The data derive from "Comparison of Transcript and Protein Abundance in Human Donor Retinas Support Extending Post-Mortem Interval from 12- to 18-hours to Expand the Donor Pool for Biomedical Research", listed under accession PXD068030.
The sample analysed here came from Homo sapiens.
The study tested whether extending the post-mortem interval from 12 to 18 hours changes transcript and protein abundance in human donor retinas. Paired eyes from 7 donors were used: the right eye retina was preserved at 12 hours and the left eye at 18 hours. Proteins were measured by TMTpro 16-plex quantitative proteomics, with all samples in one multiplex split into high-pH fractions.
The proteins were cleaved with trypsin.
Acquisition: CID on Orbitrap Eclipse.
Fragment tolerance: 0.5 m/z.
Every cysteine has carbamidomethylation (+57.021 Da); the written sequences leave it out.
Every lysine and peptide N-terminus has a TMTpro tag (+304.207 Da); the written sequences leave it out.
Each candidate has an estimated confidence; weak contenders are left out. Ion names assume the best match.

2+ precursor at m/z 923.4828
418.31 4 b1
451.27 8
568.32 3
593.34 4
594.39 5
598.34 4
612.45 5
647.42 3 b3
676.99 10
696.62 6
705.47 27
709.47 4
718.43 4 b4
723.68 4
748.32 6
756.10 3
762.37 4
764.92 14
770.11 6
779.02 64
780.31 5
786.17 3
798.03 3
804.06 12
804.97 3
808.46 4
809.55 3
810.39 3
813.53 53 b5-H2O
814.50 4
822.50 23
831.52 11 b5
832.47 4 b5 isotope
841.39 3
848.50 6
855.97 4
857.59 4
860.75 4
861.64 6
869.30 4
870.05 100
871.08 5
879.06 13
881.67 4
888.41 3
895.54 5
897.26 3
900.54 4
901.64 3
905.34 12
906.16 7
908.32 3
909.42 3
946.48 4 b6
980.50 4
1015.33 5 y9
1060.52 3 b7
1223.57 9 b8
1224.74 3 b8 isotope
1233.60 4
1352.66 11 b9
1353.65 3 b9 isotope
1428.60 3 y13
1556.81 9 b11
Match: LTQALDNYEGFSLA
Conf.: 0.99
Lower-ranked matches: none close
Formula: C77[13C]7H129N17[15N]2O27
Monoisotopic mass: 1844.9481 Da
Mass error: +1.6 ppm
Explained intensity: 22%
Bonds covered: 9 of 13
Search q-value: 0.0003
Organism: Homo sapiens
Neutral mass: 1844.951 Da